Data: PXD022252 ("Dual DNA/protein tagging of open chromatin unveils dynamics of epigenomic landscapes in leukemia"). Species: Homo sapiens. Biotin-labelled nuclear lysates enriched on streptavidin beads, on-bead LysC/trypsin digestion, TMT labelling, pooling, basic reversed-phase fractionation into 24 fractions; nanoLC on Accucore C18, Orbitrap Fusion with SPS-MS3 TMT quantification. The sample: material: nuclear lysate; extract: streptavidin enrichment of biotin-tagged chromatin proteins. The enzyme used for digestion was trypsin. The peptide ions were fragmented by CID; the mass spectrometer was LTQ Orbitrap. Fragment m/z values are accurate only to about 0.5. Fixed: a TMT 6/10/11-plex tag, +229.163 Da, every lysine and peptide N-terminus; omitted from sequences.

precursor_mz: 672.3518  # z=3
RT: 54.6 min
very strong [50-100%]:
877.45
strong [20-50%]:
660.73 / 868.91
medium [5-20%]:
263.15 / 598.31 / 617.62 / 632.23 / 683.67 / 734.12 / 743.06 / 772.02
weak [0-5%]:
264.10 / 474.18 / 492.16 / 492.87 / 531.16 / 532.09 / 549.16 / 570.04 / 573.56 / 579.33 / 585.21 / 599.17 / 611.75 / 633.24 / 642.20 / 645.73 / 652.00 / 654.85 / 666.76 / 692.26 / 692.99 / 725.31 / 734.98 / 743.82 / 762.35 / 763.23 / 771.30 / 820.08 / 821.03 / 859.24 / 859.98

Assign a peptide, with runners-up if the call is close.
EYQPHVIVSTTGPNPF
Confidence in the match: 99%

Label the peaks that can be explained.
{"263.15": "y2", "474.18": "y4", "531.16": "y5", "598.31": "b8++", "692.26": "b10++", "743.06": "b11++", "771.30": "b12++", "877.45": "b14++", "683.67": "y13++ or b10-H2O++", "532.09": "y5 M+1"}

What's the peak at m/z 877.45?
The ion observed at m/z 877.45 is b14++. It represents the first 14 residues (EYQPHVIVSTTGPN), charge 2+.

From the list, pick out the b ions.
b8, b10, b11, b12 and b14.